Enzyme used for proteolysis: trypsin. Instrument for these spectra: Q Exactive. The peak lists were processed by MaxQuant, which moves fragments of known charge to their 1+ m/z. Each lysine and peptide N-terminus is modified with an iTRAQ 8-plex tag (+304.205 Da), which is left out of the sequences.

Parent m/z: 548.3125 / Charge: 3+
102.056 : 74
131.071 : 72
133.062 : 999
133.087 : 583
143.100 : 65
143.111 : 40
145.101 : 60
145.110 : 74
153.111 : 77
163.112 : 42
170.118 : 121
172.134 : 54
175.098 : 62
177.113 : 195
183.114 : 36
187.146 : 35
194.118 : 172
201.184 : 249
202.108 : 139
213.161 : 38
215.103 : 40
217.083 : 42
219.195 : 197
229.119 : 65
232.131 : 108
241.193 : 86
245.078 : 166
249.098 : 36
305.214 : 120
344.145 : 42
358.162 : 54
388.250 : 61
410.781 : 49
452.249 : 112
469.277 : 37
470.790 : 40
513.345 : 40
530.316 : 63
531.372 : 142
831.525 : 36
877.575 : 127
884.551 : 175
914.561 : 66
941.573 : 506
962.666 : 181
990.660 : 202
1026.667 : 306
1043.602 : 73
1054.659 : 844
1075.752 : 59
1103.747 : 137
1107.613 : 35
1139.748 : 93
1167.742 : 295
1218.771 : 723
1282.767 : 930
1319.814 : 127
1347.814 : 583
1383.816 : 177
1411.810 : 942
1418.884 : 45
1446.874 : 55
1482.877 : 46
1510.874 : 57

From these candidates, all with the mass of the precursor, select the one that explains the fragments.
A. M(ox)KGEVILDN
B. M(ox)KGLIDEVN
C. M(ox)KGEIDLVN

B (M(ox)KGLIDEVN).

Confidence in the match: very strong, 99%
Matched peaks: 133.06 (y1) | 232.13 (y2) | 452.25 (b1) | 884.55 (b2) | 941.57 (b3) | 1054.66 (b4) | 1167.74 (b5) | 1282.77 (b6) | 1411.81 (b7) | 1510.87 (b8) | 215.10 (y2-NH3) | 344.15 (y3-NH3) | 877.58 (b3-CH4SO) | 990.66 (b4-CH4SO) | 1103.75 (b5-CH4SO) | 1218.77 (b6-CH4SO) | 1347.81 (b7-CH4SO) | 1446.87 (b8-CH4SO) | 1026.67 (a4) | 1139.75 (a5) | 1383.82 (a7) | 1482.88 (a8) | 217.08 (internal DE-CO) | 229.12 (internal ID) | 245.08 (internal DE) | 358.16 (internal IDE) | 102.06 (Imm-E) | 305.21 (whole tag)